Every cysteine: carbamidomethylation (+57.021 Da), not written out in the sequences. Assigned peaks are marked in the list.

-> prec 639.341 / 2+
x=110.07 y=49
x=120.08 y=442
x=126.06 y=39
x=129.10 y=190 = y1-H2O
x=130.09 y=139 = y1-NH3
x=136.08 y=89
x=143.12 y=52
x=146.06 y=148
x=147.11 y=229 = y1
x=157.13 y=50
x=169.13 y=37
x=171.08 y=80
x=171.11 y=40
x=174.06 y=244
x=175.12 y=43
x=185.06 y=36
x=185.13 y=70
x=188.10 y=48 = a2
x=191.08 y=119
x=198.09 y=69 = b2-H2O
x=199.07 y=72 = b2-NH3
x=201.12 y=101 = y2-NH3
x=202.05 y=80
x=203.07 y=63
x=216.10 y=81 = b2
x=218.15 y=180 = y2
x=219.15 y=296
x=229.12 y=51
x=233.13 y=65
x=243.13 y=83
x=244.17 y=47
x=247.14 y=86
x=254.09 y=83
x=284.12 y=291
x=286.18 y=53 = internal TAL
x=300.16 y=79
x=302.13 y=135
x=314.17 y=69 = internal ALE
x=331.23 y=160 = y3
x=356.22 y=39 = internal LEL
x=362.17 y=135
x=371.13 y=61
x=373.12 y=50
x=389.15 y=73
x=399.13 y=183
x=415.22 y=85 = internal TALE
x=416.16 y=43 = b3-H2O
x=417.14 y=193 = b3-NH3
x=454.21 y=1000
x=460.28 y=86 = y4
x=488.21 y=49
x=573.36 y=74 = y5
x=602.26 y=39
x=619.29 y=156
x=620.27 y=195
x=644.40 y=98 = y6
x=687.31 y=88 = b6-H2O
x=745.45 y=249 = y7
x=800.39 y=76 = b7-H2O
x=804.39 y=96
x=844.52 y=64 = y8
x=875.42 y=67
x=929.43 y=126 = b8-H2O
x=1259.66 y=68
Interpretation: QSW(diox)VTALELAK (strong, 90%)
Chemical formula: C57H92N14O19; Explained intensity: 34%

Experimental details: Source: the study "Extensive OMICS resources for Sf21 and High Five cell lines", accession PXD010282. Organisms in this study: Spodoptera frugiperda and Trichoplusia ni. Sample details: strain: Sf21; material: cells; extract: tryptic peptides, high pH reversed-phase prefractionated; method: MaxQuant Andromeda peak list, HCD FTMS. The protease used was trypsin. Note that fragments of known charge are reported as if singly charged.